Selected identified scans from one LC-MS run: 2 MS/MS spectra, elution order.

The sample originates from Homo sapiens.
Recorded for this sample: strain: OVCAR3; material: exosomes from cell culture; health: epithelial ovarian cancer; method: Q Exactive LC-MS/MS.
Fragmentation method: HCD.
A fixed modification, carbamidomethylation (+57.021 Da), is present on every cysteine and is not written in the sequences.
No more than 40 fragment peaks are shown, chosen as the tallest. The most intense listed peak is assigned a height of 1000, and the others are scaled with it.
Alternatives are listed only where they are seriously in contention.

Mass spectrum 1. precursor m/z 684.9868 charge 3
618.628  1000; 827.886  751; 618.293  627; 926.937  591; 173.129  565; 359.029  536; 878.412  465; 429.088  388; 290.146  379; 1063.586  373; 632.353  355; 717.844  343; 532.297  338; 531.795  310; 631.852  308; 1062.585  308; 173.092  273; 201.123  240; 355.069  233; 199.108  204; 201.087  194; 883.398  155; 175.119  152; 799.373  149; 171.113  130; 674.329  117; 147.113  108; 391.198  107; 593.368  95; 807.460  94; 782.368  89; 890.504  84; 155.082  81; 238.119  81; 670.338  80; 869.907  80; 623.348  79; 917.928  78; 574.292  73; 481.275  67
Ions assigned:
618.628	y17+++ 13C
827.886	y15++
618.293	y17+++
926.937	y17++
878.412	y16++
290.146	y2
717.844	y13++
173.092	a2
201.087	b2
175.119	y1
799.373	y14++
674.329	y12++
917.928	y17-H2O++
574.292	y10++
Rank 1: AEPTGYSAELSSEGIRDDR, 0.99
Theoretical neutral mass: 2051.9396 Da
Precursor error: -0.5 ppm
Explained intensity: 49%
Organism: Homo sapiens
Order not fixed by the main ion series: A1-E2, A8-E9, L10-D17

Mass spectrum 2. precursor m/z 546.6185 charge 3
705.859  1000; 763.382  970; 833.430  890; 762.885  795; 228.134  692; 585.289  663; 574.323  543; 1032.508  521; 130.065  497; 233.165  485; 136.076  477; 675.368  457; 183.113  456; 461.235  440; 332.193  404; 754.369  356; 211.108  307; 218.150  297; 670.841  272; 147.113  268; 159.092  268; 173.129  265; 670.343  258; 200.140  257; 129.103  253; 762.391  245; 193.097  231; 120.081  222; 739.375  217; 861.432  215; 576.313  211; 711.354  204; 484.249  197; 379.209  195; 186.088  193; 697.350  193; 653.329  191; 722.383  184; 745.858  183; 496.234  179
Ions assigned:
705.859	y13++
763.382	y14++ 13C
762.885	y14++
228.134	b2
585.289	y10++
574.323	y5
1032.508	y9
675.368	y6
461.235	y4
332.193	y3
754.369	y14-NH3++
211.108	b2-NH3
218.150	y2
670.841	y12++ 13C
147.113	y1
159.092	immonium W
670.343	y12++
200.140	a2
129.103	y1-H2O
379.209	internal-AGLH
186.088	internal-NA
697.350	y13-NH3++
Rank 1: LNAGLHGNWTLENAK, 0.99
Theoretical neutral mass: 1636.8322 Da
Precursor error: +0.9 ppm
Explained intensity: 63%
Organism: Homo sapiens
Order not fixed by the main ion series: G4-L5, G7-W9